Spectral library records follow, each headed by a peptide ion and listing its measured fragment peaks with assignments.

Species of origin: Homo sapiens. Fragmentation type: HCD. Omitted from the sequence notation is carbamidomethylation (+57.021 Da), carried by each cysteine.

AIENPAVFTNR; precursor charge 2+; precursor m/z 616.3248
804.436 100 "y7";
157.134 74 "a2";
537.278 66 "y4";
636.345 36 "y5";
185.129 34 "b2";
918.480 23 "y8";
1047.523 20 "y9";
226.082 18 "int EN-H2O";
390.209 18 "y3";
707.384 17 "y6";
712.407 15;
402.722 14 "y7++";
244.093 14 "int EN";
641.373 11;
776.412 11;
169.097 11 "int PA";
327.129 11;
175.119 10 "y1";
394.172 9;
705.369 8;
181.061 8;
136.076 8;
508.242 8 "b5-NH3";
314.171 7 "b3";
207.113 7;
141.102 6 "int PA-CO";
268.165 6 "int PAV";
787.409 5 "y7-NH3";
520.256 5 "y4-NH3";
889.491 5;
212.103 5 "int NP";
519.268 4 "y4-H2O";
323.135 4;
187.071 4;
1029.510 4 "y9-H2O";
272.135 4 "y2-NH3";
825.497 4;
383.194 4;
385.171 4;
399.209 4;
579.276 4 "b6-NH3";
141.066 4;
480.245 4;
283.139 4 "int NPA";
216.098 4 "int TN";
159.077 4;
198.087 2 "int TN-H2O";
365.183 2;
235.108 2;
345.141 2;
243.133 2 "int IE";
289.162 2 "y2";
440.215 2;
442.717 2;
158.093 2 "y1-NH3";
395.159 2;
129.102 2;
373.184 2 "y3-NH3";
901.470 2;
266.113 2;
1058.495 2;
411.186 2 "b4-NH3";
227.066 2;
1171.577 2
How sure: 0.99

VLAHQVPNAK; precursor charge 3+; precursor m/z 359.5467
432.739 100 "y8++";
489.282 97 "y9++";
490.267 68;
397.220 59 "y7++";
429.247 44 "y4";
185.165 44 "a2";
656.375 28 "y6";
209.104 27 "int AH";
536.285 19;
129.103 15 "y1-H2O";
549.316 14 "b5";
528.317 14 "y5";
639.350 11 "y6-NH3";
437.744 10;
213.160 10 "b2";
110.072 10 "immonium H";
480.769 9 "y9-NH3++";
483.764 8;
424.227 8 "y8-NH3++";
337.162 7 "int AHQ";
147.113 7 "y1";
310.698 7;
322.188 7 "int LAH";
438.240 6;
436.232 6 "int AHQV";
342.997 6;
450.249 6 "int LAHQ";
283.176 6;
192.077 5;
159.113 5;
415.221 5;
218.151 5 "y2";
341.019 5;
181.109 5 "int AH-CO";
446.748 4;
130.087 4 "y1-NH3";
638.365 4;
215.127 4 "y4++";
793.434 3 "y7";
379.702 3;
217.082 3;
283.141 3 "int PNA";
212.103 3 "int PN";
412.221 3 "y4-NH3";
266.125 3 "int HQ";
354.536 3;
664.380 3;
354.950 3;
228.171 3;
763.448 3;
187.108 3;
275.162 3 "b5++";
408.238 3;
382.228 3;
423.734 3;
200.140 2 "y2-H2O";
175.120 2;
185.130 2 "int LA";
342.017 2;
391.206 2;
472.262 2;
495.259 2;
284.009 2;
347.175 1
How sure: 0.99

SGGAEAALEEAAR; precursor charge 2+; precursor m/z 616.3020
283.146 100;
759.404 60 "y7";
136.077 52;
830.441 50 "y8";
688.367 49 "y6";
311.140 48;
627.361 41;
756.404 34;
202.084 32 "b3";
575.281 31 "y5";
556.323 30;
175.120 29 "y1";
959.483 28 "y9";
120.082 27;
855.474 27;
691.358 25;
446.239 25 "y4";
317.195 18 "y3";
620.323 17;
820.404 16;
919.478 14;
201.088 12;
273.121 11 "b4";
384.154 11 "b5-H2O";
245.126 11 "a4";
145.062 11 "b2";
229.118 10;
201.124 8;
455.190 8 "b6-H2O";
557.339 8;
469.202 8;
526.228 8 "b7-H2O";
228.099 7;
920.470 7;
738.396 7;
219.151 6;
129.067 6;
129.103 6;
673.328 6;
339.132 6;
941.475 6 "y9-H2O";
246.157 6 "y2";
238.124 6;
158.093 5 "y1-NH3";
171.077 5;
255.110 5 "b4-H2O";
272.126 5 "int AEA";
157.061 5;
299.136 5;
499.299 4;
258.110 4 "int GAE";
247.145 4;
437.181 4;
988.542 4;
345.226 4;
410.210 4;
326.148 4;
367.129 4;
563.301 4;
366.143 4;
119.050 4;
268.095 4;
473.202 3 "b6";
313.117 3
How sure: 0.99

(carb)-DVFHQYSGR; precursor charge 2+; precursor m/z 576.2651
610.294 100 "y5";
747.353 93 "y6";
374.180 69 "y6++";
482.236 57 "y4";
894.422 45 "y7";
258.108 31 "b2";
447.714 26 "y7++";
285.135 21 "int FH";
120.081 21 "immonium F";
593.267 20 "y5-NH3";
356.662 17;
554.763 16;
266.125 14 "int HQ";
319.173 13 "y3";
187.108 12;
592.284 11 "y5-H2O";
175.119 10 "y1";
257.140 9 "int FH-CO";
730.328 9 "y6-NH3";
542.236 9 "b4";
413.194 8 "int FHQ";
159.040 7 "b1";
158.092 7 "y1-NH3";
439.201 6 "y7-NH3++";
268.109 6;
567.753 6 "prec-NH3++";
155.093 6;
430.195 6;
302.146 5 "y3-NH3";
232.141 5 "y2";
215.104 5;
230.113 5 "a2";
249.098 5;
215.112 5 "y2-NH3";
497.249 4 "y8++";
514.241 4 "a4";
405.177 4 "b3";
384.202 4 "int VFH";
471.235 4;
877.394 4 "y7-NH3";
712.317 3;
166.061 3;
499.230 3;
129.102 3;
429.188 3 "int HQY";
670.295 3 "b5";
687.321 3;
559.264 3;
571.773 3;
516.257 3;
546.249 3;
264.134 3;
904.405 3;
571.287 2;
729.343 2 "y6-H2O";
213.087 2;
452.707 2;
532.253 2;
296.646 2 "y5-H2O++";
465.207 2 "y4-NH3";
834.390 2;
131.045 2 "a1";
212.118 2;
512.263 2 "int VFHQ"
How sure: 0.99